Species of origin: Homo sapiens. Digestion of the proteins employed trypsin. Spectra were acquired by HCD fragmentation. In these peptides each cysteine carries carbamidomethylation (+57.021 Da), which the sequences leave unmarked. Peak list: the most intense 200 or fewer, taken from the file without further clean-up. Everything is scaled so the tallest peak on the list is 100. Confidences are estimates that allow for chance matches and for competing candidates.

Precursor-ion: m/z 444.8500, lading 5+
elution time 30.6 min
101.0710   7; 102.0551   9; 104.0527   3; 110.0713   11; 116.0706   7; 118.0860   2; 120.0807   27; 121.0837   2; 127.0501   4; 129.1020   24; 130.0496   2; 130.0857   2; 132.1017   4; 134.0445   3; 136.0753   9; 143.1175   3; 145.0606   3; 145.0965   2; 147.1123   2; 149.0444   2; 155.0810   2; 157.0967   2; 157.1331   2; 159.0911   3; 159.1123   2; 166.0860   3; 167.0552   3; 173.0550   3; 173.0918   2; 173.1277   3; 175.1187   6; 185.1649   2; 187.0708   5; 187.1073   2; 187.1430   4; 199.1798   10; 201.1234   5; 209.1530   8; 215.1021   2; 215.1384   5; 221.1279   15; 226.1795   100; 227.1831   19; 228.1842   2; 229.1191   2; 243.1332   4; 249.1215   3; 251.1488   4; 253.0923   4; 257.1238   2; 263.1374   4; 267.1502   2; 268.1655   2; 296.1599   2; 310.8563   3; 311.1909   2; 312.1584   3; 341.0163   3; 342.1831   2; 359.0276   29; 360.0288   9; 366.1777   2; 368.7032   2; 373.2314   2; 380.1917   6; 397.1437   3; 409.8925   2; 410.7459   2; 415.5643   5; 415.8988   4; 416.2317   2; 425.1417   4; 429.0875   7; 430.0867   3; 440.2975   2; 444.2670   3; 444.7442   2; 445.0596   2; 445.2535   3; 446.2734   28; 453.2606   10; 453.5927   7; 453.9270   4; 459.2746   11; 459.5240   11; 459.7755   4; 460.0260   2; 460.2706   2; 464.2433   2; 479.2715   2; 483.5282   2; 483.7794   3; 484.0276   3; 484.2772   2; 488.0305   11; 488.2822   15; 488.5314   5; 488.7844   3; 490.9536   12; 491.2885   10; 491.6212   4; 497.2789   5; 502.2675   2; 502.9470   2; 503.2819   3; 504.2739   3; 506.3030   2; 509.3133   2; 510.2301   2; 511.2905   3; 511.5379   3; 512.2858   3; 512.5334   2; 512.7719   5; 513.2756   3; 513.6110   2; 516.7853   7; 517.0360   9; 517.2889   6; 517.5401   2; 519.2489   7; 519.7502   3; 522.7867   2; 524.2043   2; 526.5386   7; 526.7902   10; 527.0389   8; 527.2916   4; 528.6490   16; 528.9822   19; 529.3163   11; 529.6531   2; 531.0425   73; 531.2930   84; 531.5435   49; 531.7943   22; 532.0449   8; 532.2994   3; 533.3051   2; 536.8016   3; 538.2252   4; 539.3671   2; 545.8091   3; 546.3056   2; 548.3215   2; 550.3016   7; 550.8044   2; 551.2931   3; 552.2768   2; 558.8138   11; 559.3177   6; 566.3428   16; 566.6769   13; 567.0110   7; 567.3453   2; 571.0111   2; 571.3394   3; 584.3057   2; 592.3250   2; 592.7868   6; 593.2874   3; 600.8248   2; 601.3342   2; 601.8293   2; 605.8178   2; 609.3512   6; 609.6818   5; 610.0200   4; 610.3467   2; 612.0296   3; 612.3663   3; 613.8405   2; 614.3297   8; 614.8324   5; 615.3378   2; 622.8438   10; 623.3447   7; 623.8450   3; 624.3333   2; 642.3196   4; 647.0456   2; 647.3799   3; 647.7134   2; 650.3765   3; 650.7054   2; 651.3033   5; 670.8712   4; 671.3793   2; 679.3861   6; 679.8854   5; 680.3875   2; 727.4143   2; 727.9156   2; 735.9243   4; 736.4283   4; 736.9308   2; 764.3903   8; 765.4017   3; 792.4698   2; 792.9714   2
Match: VGDDHLLLLQGEQLRRTTR
Chance of being right: 99%
Molecular formula: C94H162N32O30
Theoretical neutral mass: 2219.2135 Da
Error: +0.1 ppm
Explained intensity: 25%
Protein match: Kallikrein-10 (KLK10, O43240)
Species: Homo sapiens
Stretches of unproven order: V1-G2, G11-E12, Q13-T18
What each peak is: 175.1187: y1+ +R, 310.8563: y7+++, 558.8138: y9++ +GE, 622.8438: y10++ +Q, 415.5643: y10+++, 679.3861: y11++ +L, 453.2606: y11+++, 735.9243: y12++ +L, 490.9536: y12+++, 792.4698: y13++ +L, 528.6490: y13+++, 566.3428: y14+++ +L, 612.0296: y15+++ +H, 650.3765: y16+++ +D, 157.0967: b2+ +VG, 524.2043: b5+ +DDH, 550.3016: y9-NH3++, 613.8405: y10-H2O++, 614.3297: y10-NH3++, 670.8712: y11-NH3++, 727.4143: y12-NH3++, 129.1020: a2+, 101.0710: imm. Q, 102.0551: imm. E, 110.0713: imm. H, 311.1909: y7+++ 13C, 415.8988: y10+++ 13C, 416.2317: y10+++ 13C2, 453.5927: y11+++ 13C, 453.9270: y11+++ 13C2, 491.2885: y12+++ 13C, 491.6212: y12+++ 13C2, 528.9822: y13+++ 13C, 529.3163: y13+++ 13C2, 529.6531: y13+++ 13C3, 550.8044: y9-NH3++ 13C, 559.3177: y9++ 13C, 566.6769: y14+++ 13C, 567.0110: y14+++ 13C2, 567.3453: y14+++ 13C3, 612.3663: y15+++ 13C, 614.8324: y10-NH3++ 13C, 615.3378: y10-NH3++ 13C2, 623.3447: y10++ 13C, 623.8450: y10++ 13C2, 650.7054: y16+++ 13C, 679.8854: y11++ 13C, 680.3875: y11++ 13C2, 727.9156: y12-NH3++ 13C, 736.4283: y12++ 13C, 736.9308: y12++ 13C2, 792.9714: y13++ 13C